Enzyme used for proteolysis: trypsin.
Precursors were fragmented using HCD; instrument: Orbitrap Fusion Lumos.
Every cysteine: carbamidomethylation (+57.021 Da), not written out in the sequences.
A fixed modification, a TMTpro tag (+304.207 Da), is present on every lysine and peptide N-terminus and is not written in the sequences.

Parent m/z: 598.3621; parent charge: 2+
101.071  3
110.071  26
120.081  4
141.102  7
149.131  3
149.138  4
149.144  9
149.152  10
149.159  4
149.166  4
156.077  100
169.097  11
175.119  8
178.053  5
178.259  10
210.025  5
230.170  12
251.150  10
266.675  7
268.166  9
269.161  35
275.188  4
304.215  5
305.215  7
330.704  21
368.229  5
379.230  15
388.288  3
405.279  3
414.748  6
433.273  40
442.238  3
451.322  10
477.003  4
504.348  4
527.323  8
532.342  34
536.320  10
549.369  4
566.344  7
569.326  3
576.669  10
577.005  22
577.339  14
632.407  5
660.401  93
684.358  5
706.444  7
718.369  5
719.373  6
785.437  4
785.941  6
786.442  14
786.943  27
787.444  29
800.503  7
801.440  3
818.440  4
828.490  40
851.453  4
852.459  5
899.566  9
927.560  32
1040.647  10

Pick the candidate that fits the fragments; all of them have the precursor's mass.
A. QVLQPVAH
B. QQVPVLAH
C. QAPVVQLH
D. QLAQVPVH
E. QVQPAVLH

QVQPAVLH (E). Matched b and y ions: 4 for A, 5 for B, 5 for C, 3 for D and 10 for E.

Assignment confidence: 0.99
Interpreted peaks: 156.077 [y1+] | 660.401 [b3+] | 828.490 [b5+] | 433.273 [b1+] | 269.161 [y2+] | 532.342 [b2+] | 927.560 [b6+] | 110.071 [Imm-H] | 169.097 [PA internal] | 536.320 [y5+] | 251.150 [y2-H2O+] | 1040.647 [b7+] | 899.566 [a6+] | 268.166 [PAV internal] | 305.215 [cleaved tag] | 141.102 [PA-CO internal] | 632.407 [a3+] | 368.229 [y3+] | 504.348 [a2+] | 101.071 [Imm-Q] | 405.279 [a1+]